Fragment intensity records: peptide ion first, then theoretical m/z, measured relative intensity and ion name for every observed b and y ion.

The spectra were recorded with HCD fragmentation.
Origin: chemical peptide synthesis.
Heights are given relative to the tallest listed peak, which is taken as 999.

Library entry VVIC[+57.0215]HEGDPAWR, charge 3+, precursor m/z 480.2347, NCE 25
175.119 16 y1
199.144 151 b2
265.148 47 y4++
361.198 11 y2
432.235 9 y3
455.708 6 b8++
484.223 206 y8++
529.288 259 y4
564.238 214 y9++
620.780 999 y10++
644.315 7 y5
670.314 326 y11++
701.337 62 y6
830.379 59 y7
910.409 23 b8
967.438 78 y8

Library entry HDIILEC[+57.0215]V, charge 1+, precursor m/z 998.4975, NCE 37
253.093 999 b2
278.117 48 y2
366.177 678 b3
479.261 234 b4
592.345 26 b5
721.388 20 b6

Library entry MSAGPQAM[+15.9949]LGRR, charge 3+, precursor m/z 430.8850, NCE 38
175.119 999 y1
219.080 220 b2
360.203 69 y6++
388.242 88 y3
424.232 149 y7++
472.758 158 y8++
501.269 201 y9++
501.326 63 y4
536.788 136 y10++
580.304 218 y11++

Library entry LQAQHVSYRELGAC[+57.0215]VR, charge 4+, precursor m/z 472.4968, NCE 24
175.119 5 y1
217.613 3 y3++
242.150 108 b2
274.187 3 y2
281.642 2 y5++
289.656 24 b5++
313.187 8 b3
339.190 16 b6++
434.218 8 y3
437.228 11 y11+++
441.246 5 b4
464.238 26 b8++
480.756 5 y8++
482.914 117 y12+++
485.256 4 b13+++
505.255 5 y4
525.600 22 y13+++
538.600 2 b14+++
549.279 999 y14+++
562.277 40 y5
562.287 40 y9++
578.305 31 b5
591.965 434 y15+++
605.803 245 y10++
606.810 49 b10++
655.338 113 y11++
675.361 3 y6
691.862 2 b12++
723.867 102 y12++
727.381 2 b13++
787.896 9 y13++
804.403 2 y7
823.415 3 y14++

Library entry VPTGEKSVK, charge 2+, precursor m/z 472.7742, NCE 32
147.113 238 y1
197.128 68 b2
246.181 16 y2
298.176 8 b3
333.213 27 y3
374.714 55 y7++
423.240 999 y8++
461.308 40 y4
484.240 10 b5
590.351 13 y5
612.335 16 b6
647.372 178 y6
699.367 52 b7
748.420 379 y7
798.436 11 b8
845.473 166 y8

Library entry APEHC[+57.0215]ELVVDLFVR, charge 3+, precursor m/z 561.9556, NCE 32
169.097 21 b2
175.119 118 y1
267.674 12 y4++
274.187 71 y2
362.640 115 b6++
419.182 179 b7++
421.256 314 y3
435.199 50 b4
468.716 43 b8++
534.340 499 y4
575.763 16 b10++
595.229 31 b5
649.367 999 y5
724.272 246 b6
748.435 875 y6
806.911 26 y13++
837.356 629 b7
847.504 210 y7
936.424 388 b8
960.588 30 y8
1089.630 12 y9
1150.520 48 b10

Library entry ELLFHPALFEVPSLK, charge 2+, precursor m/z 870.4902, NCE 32
147.113 139 y1
243.134 385 b2
260.197 143 y2
347.229 84 y3
356.218 290 b3
444.282 999 y4
503.286 50 b4
534.797 5 b9++
543.350 172 y5
550.821 51 y10++
599.319 21 b10++
619.351 133 y11++
640.345 341 b5
648.853 7 b11++
672.393 46 y6
692.885 31 y12++
697.379 3 b12++
737.398 13 b6
740.895 2 b13++
749.427 29 y13++
805.969 14 y14++
808.435 29 b7
819.461 60 y7
921.519 51 b8
932.545 41 y8
1003.582 57 y9
1068.588 37 b9
1100.635 570 y10
1197.630 143 b10
1237.694 90 y11
1296.699 133 b11
1384.762 30 y12
1393.751 3 b12
1480.783 13 b13
1497.846 5 y13
1593.868 7 b14

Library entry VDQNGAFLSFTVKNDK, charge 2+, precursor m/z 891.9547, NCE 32
147.113 214 y1
215.103 167 b2
262.140 142 y2
343.161 297 b3
376.183 613 y3
457.204 64 b4
504.278 884 y4
514.226 83 b5
585.263 65 b6
599.827 61 y10++
603.346 348 y5
704.394 419 y6
720.878 88 y13++
761.388 49 b14++
784.907 70 y14++
842.420 76 y15++
845.415 58 b8
851.462 426 y7
938.494 999 y8
1051.578 767 y9
1198.647 844 y10
1269.684 234 y11
1326.705 372 y12
1440.748 267 y13

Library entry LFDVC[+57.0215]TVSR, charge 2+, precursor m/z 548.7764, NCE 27
175.119 20 y1
261.160 230 b2
262.151 45 y2
311.652 12 y5++
361.187 10 y6++
376.187 279 b3
418.700 7 y7++
462.267 107 y4
475.255 29 b4
492.234 66 y8++
622.298 435 y5
635.286 7 b5
721.366 232 y6
736.333 3 b6
836.393 999 y7
983.461 170 y8

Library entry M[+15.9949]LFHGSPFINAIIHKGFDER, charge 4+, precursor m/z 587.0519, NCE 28
175.119 81 y1
261.127 15 b2
304.162 410 y2
345.157 77 b6++
376.190 9 y6++
393.684 178 b7++
408.195 10 b3
419.188 10 y3
433.898 47 y11+++
444.720 146 y7++
467.218 73 b8++
471.593 74 y12+++
501.262 163 y8++
523.760 34 b9++
545.254 13 b4
552.967 178 y14+++
557.804 219 y9++
580.781 54 b10++
593.322 282 y10++
602.276 12 b5
616.300 71 b11++
623.278 164 y5
646.671 15 y17+++
650.344 999 y11++
681.349 81 b18+++
689.308 270 b6
695.694 42 y18+++
706.886 448 y12++
751.373 120 y6
780.420 92 y13++
828.946 73 y14++
888.432 136 y7
900.973 17 y16++
933.429 565 b8
1001.516 82 y8
1046.513 59 b9